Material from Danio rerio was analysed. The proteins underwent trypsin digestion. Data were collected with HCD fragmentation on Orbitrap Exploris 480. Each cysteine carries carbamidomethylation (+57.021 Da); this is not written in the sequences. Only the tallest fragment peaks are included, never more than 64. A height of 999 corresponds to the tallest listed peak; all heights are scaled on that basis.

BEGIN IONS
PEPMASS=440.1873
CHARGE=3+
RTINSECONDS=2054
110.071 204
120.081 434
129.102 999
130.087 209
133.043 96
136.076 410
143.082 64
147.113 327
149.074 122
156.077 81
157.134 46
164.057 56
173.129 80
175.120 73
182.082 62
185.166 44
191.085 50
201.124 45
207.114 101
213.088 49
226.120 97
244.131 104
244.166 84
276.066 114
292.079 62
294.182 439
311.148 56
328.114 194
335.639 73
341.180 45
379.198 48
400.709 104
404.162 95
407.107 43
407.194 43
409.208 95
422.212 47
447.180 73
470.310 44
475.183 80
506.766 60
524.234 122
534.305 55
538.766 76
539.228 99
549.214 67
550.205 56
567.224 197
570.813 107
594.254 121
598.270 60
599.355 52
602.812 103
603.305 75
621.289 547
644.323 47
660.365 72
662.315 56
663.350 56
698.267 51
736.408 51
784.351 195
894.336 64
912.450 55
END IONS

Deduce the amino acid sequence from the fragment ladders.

The precursor ion (m/z 440.1873, charge 3+) has a neutral mass of 1317.540 Da.

y series, read from the C-terminus, beginning at water plus a proton (19.018):
y1 147.113: +128.095 = K
y2 294.182: +147.069 = F
y3 409.208: +115.026 = D
y4 524.234: +115.026 = D
y5 621.289: +97.055 = P
y6 784.351: +163.062 = Y
y7 912.450: +128.099 = K
MH+ exceeds the last y ion by 406.10, corresponding to residues left unassigned

Start at 1.007 (a proton) and follow the b series from the N-terminus:
b2 292.079: +291.072 = a gap consistent with C(+57.02) + M
b3 407.107: +115.028 = D
b5 698.267: +291.160 = a gap consistent with K + Y

Together the steps give [291.072 Da]DKYPDDFK, with each open stretch written as its mass.

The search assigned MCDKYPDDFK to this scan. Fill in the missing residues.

291.072: MC[Carbamidomethyl], 291.071 by calculation
Total: 1317.537 Da calculated, 1317.540 Da from the precursor.

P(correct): 99%
Interpreted peaks:
- 120.081: imm. F
- 129.102: y1-H2O
- 130.087: y1-NH3
- 133.043: imm. C(cam)
- 136.076: imm. Y
- 147.113: y1
- 292.079: b2
- 294.182: y2
- 311.148: y5 2+
- 328.114: int(PDD)
- 404.162: int(CDK)
- 407.107: b3
- 407.194: int(DKY)
- 409.208: y3
- 475.183: int(PDDF)
- 524.234: y4
- 567.224: int(CDKY)
- 594.254: y9 2+
- 621.289: y5
- 698.267: b5
- 784.351: y6
- 912.450: y7